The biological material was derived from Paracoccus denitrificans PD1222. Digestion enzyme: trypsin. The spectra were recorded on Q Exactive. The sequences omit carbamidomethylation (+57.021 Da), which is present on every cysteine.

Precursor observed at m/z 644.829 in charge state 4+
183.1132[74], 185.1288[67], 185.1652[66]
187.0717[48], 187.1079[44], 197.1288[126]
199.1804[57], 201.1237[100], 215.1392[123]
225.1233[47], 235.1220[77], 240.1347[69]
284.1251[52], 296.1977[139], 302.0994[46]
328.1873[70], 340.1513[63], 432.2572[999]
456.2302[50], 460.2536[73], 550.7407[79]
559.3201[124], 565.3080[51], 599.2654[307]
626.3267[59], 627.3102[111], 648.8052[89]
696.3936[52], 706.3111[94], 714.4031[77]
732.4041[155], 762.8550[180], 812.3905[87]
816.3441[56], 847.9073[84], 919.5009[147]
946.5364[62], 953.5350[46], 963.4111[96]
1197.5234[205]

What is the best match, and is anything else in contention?
#1 VTLLATDPAAVIDVPHFCAESGHR	99%

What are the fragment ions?
183.1132 -> b2-H2O; 201.1237 -> b2; 240.1347 -> internal-PAA; 284.1251 -> internal-DPA; 296.1977 -> b3-H2O; 328.1873 -> internal-VID; 456.2302 -> y4; 550.7407 -> y9++; 599.2654 -> y10++; 648.8052 -> y11++; 696.3936 -> b7-H2O; 706.3111 -> y12++; 714.4031 -> b7; 762.8550 -> y13++; 812.3905 -> y14++; 816.3441 -> y7; 847.9073 -> y15++; 953.5350 -> b10; 963.4111 -> y8; 1197.5234 -> y10

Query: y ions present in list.
y4, y7, y8, y9, y10, y11, y12, y13, y14 and y15.